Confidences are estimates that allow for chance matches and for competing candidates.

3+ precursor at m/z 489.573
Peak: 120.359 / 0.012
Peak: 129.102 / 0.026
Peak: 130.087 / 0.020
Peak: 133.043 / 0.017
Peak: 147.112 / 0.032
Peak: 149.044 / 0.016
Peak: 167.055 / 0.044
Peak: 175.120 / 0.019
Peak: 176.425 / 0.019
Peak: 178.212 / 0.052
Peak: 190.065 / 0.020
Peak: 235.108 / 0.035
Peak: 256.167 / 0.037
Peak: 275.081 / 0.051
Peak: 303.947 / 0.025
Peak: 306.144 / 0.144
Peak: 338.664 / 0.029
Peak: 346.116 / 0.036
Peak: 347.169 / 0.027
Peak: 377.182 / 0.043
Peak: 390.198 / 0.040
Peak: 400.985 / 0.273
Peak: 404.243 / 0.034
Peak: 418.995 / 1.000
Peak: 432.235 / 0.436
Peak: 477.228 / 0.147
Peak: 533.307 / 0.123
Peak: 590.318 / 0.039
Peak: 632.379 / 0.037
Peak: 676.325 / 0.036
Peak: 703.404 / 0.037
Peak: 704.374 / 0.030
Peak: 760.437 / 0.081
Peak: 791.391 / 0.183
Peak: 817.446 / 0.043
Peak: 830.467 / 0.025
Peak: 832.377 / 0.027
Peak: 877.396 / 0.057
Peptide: RFQPM(ox)SNLSGGEK
Posterior probability: 0.99
PTMs: oxidation on M5 | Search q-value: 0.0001 | Precursor neutral mass: 1465.697 Da
Ions assigned:
y(1)-H2O	129.102
y(1)-NH3	130.087
y(1)	147.112
b(5) 2+	338.664
y(4)	390.198
a(3)	404.243
b(3)	432.235
y(5)	477.228
y(6)	590.318
b(5)	676.325
y(8)	791.391
b(7)	877.396

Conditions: Organisms in this study: Spodoptera frugiperda and Trichoplusia ni. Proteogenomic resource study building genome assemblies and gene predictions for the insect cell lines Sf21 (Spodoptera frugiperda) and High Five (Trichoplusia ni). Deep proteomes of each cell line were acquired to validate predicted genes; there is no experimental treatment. Recorded for this sample: strain: High Five; material: cells; extract: tryptic peptides, high pH reversed-phase prefractionated; method: MaxQuant Andromeda peak list, HCD FTMS. Proteins were subjected to digestion with trypsin. Charge deconvolution was applied to those fragments whose charge was readable.